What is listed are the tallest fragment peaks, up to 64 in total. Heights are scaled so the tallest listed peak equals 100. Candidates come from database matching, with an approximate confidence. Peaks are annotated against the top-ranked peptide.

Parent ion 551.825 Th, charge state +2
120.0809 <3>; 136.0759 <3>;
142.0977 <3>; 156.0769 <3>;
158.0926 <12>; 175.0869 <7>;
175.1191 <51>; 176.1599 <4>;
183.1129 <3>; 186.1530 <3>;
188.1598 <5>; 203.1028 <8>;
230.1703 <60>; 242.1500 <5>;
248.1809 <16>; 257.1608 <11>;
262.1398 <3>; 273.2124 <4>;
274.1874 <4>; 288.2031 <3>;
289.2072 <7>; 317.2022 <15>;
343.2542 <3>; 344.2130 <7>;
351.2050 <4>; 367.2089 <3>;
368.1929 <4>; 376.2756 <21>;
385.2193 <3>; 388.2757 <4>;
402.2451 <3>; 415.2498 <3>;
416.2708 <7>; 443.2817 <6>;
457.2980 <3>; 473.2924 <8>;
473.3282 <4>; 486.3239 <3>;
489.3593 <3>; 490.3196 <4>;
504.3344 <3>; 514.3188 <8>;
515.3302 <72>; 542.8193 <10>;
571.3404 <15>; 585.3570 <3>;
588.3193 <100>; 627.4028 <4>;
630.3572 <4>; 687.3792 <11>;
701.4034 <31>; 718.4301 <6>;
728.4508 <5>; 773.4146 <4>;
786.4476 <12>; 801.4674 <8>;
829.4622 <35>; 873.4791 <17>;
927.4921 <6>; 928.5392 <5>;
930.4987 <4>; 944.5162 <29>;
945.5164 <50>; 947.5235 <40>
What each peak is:
mz,ion
175.1191,y1+
274.1874,y2+
402.2451,y3+
515.3302,y4+
630.3572,y5+
687.3792,y6+
786.4476,y7+
317.2022,b1+
416.2708,b2+
473.2924,b3+
588.3193,b4+
701.4034,b5+
829.4622,b6+
928.5392,b7+
158.0926,y1-NH3+
257.1608,y2-NH3+
385.2193,y3-NH3+
289.2072,a1+
388.2757,a2+
801.4674,a6+
542.8193,precursor-H2O++
242.1500,LQ internal
230.1703,tag ion
Interpretation: [TMT6plex]-SVGDLQVR [99%]
Modifications: a TMT 6/10/11-plex tag on the N-terminus
Formula: C44[13C]4H84N13[15N]O15
Calculated monoisotopic mass: 1101.6345 Da
Backbone bonds with an ion: 7 of 7
Precursor neutral mass: 1101.635 Da
Residues whose order the peaks leave open: none

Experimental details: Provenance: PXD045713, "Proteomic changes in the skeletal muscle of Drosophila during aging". The sample analysed here came from Drosophila melanogaster. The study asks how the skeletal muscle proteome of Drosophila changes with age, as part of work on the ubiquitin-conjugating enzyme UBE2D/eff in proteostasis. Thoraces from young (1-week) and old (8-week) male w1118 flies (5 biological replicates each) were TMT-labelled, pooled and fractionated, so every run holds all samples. Thoraces (50 per sample) homogenised in 8 M urea, LysC/trypsin digestion, TMT 10-plex labelling, pooled, basic pH reverse-phase fractionation, acidic pH C18 nanoLC-MS/MS on Orbitrap Fusion, data-dependent HCD. Experimental condition: run type: fraction series; strain: w1118; material: thorax (skeletal muscle), male; mixed conditions: age 1 week and 8 weeks; fraction: 15. The protein sample was treated with trypsin for digestion. The fragmentation method was HCD, and the measurements were made on Orbitrap Fusion.